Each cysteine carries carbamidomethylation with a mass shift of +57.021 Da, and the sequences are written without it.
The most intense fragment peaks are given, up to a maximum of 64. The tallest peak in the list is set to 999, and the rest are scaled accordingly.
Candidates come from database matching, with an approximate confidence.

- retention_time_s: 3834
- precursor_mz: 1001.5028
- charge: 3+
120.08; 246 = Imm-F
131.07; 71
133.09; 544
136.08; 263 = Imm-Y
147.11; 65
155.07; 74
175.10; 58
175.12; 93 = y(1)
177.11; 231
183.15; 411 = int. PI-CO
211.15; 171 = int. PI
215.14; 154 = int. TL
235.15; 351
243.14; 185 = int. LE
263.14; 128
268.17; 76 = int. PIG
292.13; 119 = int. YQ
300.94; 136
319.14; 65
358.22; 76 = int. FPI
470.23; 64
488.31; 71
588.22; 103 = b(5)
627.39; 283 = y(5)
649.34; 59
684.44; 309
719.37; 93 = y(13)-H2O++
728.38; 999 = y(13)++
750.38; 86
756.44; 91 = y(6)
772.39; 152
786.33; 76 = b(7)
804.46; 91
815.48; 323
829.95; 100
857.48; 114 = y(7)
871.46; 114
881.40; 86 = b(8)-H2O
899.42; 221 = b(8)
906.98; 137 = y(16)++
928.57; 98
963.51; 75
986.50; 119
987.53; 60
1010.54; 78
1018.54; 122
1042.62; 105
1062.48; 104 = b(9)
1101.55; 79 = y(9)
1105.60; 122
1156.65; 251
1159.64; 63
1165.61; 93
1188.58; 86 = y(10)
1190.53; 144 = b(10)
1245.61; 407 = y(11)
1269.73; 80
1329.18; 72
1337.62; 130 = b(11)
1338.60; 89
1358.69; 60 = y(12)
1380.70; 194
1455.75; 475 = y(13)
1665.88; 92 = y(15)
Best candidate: LDDEDPTLYQFPIPIGSDETEPLLER
Posterior probability: 99%
Other candidates: none close
Mods: none
Chemical formula: C134H204N30O48
Theoretical neutral mass: 3001.4444 Da
Intensity explained: 54%
Protein match: Knr4/Smi1-like domain-containing protein (BTBSAS_20218, A0A1D2L6H6)
Species: Brochothrix thermosphacta
Neutral mass: 3001.487 Da
Stretches of unproven order: L1-D5, P6-T7, P12-I13, D18-E19, P22-E25

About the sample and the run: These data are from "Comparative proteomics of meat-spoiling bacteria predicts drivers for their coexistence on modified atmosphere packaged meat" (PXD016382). Sample details: material: bacterial cells; medium: meat simulation medium; time: exponential growth phase. Peptides were produced with trypsin as the protease. Instrument = Q Exactive HF-X; fragmentation = HCD.